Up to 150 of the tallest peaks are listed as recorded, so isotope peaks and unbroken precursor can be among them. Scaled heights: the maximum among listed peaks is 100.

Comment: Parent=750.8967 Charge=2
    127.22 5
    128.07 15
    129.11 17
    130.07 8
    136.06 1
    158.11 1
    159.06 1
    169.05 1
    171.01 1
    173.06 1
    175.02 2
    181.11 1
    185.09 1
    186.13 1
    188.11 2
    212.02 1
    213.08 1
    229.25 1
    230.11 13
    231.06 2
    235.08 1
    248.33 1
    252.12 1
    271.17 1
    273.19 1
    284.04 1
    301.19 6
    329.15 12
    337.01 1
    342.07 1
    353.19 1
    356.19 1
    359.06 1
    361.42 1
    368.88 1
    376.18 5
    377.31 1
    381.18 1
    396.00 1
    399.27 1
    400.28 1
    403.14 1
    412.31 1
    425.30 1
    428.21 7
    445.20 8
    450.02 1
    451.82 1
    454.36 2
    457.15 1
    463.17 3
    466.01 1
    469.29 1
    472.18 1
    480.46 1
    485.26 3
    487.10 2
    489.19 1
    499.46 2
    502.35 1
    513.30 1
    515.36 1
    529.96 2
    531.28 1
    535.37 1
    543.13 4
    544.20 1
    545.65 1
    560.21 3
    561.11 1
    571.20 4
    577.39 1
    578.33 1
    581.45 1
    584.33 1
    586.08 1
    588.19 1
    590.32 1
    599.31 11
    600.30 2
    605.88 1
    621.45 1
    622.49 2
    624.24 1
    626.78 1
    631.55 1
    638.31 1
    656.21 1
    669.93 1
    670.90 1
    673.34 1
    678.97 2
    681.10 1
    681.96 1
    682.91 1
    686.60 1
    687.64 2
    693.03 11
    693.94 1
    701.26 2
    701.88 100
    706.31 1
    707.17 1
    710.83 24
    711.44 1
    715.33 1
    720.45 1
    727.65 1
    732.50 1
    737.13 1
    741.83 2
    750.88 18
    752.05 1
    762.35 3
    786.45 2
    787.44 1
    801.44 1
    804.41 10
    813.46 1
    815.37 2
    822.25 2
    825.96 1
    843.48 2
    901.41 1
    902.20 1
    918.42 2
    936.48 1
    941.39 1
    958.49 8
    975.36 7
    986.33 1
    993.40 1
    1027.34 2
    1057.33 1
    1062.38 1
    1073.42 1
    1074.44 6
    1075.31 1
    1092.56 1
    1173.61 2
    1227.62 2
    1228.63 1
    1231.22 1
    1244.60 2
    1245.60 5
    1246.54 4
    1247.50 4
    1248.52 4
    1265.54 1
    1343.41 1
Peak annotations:
y1	376.18
y2	543.13
b1	329.15
b2	428.21
b3	485.26
b4	599.31
b7	958.49
y2-H3PO4	445.20
y3-H3PO4	560.21
y5-H3PO4	804.41
y7-H3PO4	975.36
y8-H3PO4	1074.44
b8-H3PO4	1027.34
a1	301.19
p-H3PO4²⁺	701.88
y1 isotope	377.31
y2 isotope	544.20
y3-H3PO4 isotope	561.11
b4 isotope	600.30
y8-H3PO4 isotope	1075.31
Match: [+229.1629]-VVGNPFDS[+79.9663]K[+229.1629] (99%)
Mods: a TMT 6/10/11-plex tag on the N-terminus, phosphorylation on S8 and a TMT 6/10/11-plex tag on K9
Calculated mass: 1499.7791 Da
Precursor mass error: -0.2 ppm
Explained intensity: 42%
From protein: Aldehyde dehydrogenase, mitochondrial (ALDH2, P05091)
Position in protein: 347-355
Precursor neutral mass: 1499.779 Da
Order taken from the database: P5-D7

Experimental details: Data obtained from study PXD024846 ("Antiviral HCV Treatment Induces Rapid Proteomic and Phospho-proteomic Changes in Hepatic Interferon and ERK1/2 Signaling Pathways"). In terms of species, the sample is from Homo sapiens. Conditions of this sample: material: liver biopsy; clinical group: chronic hepatitis C virus infection; treatment: before and after direct-acting antiviral therapy mixed in TMT plex. Instrument | Orbitrap Fusion. MS2 resolution: low (0.5 m/z tolerance).